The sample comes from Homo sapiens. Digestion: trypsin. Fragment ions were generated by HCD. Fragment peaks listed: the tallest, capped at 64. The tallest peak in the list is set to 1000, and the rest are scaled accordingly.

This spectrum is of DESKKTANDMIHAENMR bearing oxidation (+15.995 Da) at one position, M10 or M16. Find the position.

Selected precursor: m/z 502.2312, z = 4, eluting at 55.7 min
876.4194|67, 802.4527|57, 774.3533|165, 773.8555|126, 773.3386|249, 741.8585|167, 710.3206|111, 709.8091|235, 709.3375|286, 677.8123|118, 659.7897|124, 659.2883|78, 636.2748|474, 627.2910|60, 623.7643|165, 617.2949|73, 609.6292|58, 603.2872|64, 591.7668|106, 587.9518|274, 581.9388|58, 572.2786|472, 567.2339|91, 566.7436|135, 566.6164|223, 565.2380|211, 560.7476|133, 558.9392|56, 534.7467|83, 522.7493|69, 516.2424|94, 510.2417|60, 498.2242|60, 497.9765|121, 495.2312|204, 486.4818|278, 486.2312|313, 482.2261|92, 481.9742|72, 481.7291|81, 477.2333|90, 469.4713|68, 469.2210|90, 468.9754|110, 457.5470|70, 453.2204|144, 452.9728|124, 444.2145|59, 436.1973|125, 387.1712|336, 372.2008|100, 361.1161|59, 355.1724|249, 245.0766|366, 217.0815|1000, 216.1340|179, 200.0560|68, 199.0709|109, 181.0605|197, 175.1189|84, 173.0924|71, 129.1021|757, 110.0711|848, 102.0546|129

It is M16, and not M10, that fits y6 2+ at 387.1712, y5 at 636.2748 and y6 at 773.3386. The modified residue is M16: DESKKTANDMIHAENM(+15.99)R.

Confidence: confident
Interpreted peaks: 102.0546 = imm(E), 110.0711 = imm(H), 173.0924 = internal TA, 175.1189 = y1, 216.1340 = internal SK, 217.0815 = a2, 245.0766 = b2, 355.1724 = y6-CH4SO 2+, 361.1161 = internal NDM, 372.2008 = y3-CH4SO, 387.1712 = y6 2+, 436.1973 = y3, 457.5470 = b12 3+, 486.2312 = b9-H2O 2+, 495.2312 = b9 2+, 497.9765 = precursor-NH3 4+, 498.2242 = precursor-NH3 4+ 13C, 516.2424 = y13 3+, 534.7467 = y9-CH4SO 2+, 558.9392 = y14 3+, 560.7476 = b10 2+, 565.2380 = y4, 566.7436 = y9 2+, 572.2786 = y5-CH4SO, 587.9518 = y15 3+, 591.7668 = y10-CH4SO 2+, 617.2949 = b11 2+, 623.7643 = y10 2+, 627.2910 = y11-CH4SO 2+, 636.2748 = y5, 659.2883 = y11 2+, 659.7897 = y11 2+ 13C, 677.8123 = y12-CH4SO 2+, 709.3375 = y6-CH4SO, 709.8091 = y12 2+, 741.8585 = y13-CH4SO 2+, 773.3386 = y6, 773.8555 = y13 2+, 774.3533 = y13 2+ 13C